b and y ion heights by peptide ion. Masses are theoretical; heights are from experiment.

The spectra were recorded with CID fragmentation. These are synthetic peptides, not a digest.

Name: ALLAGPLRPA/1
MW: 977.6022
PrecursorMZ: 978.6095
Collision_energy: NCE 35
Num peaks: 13
298.213 1 b3
343.209 1 y3
369.250 1 b4
426.271 4 b5
523.324 7 b6
553.346 5 y5
610.367 15 y6
636.408 6 b7
681.404 13 y7
792.509 100 b8
794.488 7 y8
889.562 14 b9
907.572 59 y9

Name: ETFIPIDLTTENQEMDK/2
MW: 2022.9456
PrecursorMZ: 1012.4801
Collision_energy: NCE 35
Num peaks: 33
378.166 6 b3
393.180 2 y3
491.250 13 b4
522.223 2 y4
548.235 4 y9^2
588.303 2 b5
650.281 5 y5
662.290 2 y11^2
701.387 3 b6
718.832 4 y12^2
764.324 6 y6
767.359 30 y13^2
816.414 6 b7
893.367 10 y7
897.435 13 y15^2
929.498 5 b8
947.959 13 y16^2
994.415 100 y8
1030.546 2 b9
1095.462 10 y9
1131.593 5 b10
1208.546 9 y10
1260.636 3 b11
1323.573 11 y11
1374.679 3 b12
1436.657 1 y12
1502.737 2 b13
1533.710 82 y13
1631.780 1 b14
1646.794 3 y14
1762.820 1 b15
1877.847 3 b16
1894.910 1 y16

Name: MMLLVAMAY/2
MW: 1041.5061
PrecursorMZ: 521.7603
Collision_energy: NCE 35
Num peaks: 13
182.081 54 y1
253.118 24 y2
263.088 5 b2
376.172 1 b3
384.159 25 y3
455.196 77 y4
489.256 10 b4
554.264 9 y5
588.325 100 b5
659.362 33 b6
780.432 2 y7
790.402 21 b7
861.440 59 b8

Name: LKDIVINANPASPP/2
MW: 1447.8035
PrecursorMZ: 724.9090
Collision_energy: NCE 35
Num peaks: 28
213.123 16 y2
242.186 1 b2
300.155 7 y3
357.213 2 b3
371.193 2 y4
434.269 1 b8^2
468.245 10 y5
470.297 3 b4
491.290 4 b9^2
569.366 10 b5
575.335 3 b11^2
582.288 9 y6
653.325 20 y7
667.377 88 b13^2
682.450 32 b6
767.368 12 y8
796.493 4 b7
867.530 9 b8
880.452 10 y9
979.521 2 y10
981.573 14 b9
1078.625 2 b10
1092.605 1 y11
1149.663 15 b11
1207.632 2 y12
1236.695 100 b12
1333.747 4 b13
1335.727 1 y13

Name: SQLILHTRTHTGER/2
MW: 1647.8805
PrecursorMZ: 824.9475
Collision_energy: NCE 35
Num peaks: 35
304.162 1 y2
329.182 21 b3
361.183 3 y3
397.232 2 b7^2
428.723 1 y7^2
442.266 12 b4
462.231 6 y4
475.283 1 b8^2
479.247 1 y8^2
547.776 6 y9^2
555.350 6 b5
594.336 1 b10^2
599.290 9 y5
604.318 6 y10^2
644.860 2 b11^2
660.860 5 y11^2
673.370 2 b12^2
692.409 11 b6
700.337 19 y6
717.402 7 y12^2
737.892 10 b13^2
781.432 16 y13^2
793.457 100 b7
856.438 3 y7
949.558 12 b8
957.486 5 y8
1050.605 6 b9
1094.545 2 y9
1187.664 11 b10
1207.629 2 y10
1288.712 1 b11
1320.713 1 y11
1345.734 2 b12
1433.797 1 y12
1474.776 32 b13

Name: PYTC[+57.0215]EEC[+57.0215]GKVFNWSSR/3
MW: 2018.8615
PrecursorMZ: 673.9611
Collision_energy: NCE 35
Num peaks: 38
261.123 6 b2
262.151 3 y2
268.135 1 y4^2
325.156 1 y5^2
349.183 4 y3
362.171 2 b3
398.690 1 y6^2
448.225 1 y7^2
512.272 2 y8^2
522.202 2 b4
535.262 6 y4
540.783 4 y9^2
563.221 1 b9^2
612.755 12 b10^2
620.798 21 y10^2
649.305 16 y5
651.244 6 b5
685.320 4 y11^2
686.289 4 b11^2
743.310 2 b12^2
749.841 7 y12^2
780.287 5 b6
796.374 20 y6
829.856 23 y13^2
836.350 4 b13^2
879.866 2 b14^2
880.380 100 y14^2
895.442 13 y7
923.382 2 b15^2
940.318 2 b7
997.339 2 b8
1023.537 1 y8
1080.558 2 y9
1125.434 4 b9
1224.502 1 b10
1240.589 1 y10
1371.571 1 b11
1498.674 1 y12